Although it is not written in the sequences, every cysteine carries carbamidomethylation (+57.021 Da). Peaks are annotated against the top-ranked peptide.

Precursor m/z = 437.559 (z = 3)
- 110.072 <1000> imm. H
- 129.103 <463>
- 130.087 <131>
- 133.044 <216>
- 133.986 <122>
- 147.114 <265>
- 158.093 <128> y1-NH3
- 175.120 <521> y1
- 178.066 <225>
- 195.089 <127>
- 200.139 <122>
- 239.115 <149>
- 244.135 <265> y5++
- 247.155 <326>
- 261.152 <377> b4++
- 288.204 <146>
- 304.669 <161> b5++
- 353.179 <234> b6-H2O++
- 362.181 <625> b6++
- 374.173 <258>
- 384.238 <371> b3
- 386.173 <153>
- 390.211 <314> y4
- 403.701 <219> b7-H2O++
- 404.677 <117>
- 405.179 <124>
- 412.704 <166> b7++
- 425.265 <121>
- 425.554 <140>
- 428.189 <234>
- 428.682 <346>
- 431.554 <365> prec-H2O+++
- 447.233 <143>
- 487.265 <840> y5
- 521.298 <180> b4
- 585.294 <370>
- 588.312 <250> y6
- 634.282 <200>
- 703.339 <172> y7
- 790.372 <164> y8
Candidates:
1. RVQHSDTPSGAR (99%)
Formula: C52H87N21O19 | Monoisotopic mass: 1309.6487 Da | Cleavages seen: 7 of 11 | Source protein: Anoctamin-1 (ANO1, Q5XXA6) | Protein positions: 82-93 | Neutral mass: 1309.655 Da

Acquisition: Source organism: Homo sapiens. Recorded for this sample: material: colorectal tissue, microdissected cells (FFPE); clinical group: adenoma. The peptides come from proteins digested with trypsin. Fragmentation technique: HCD.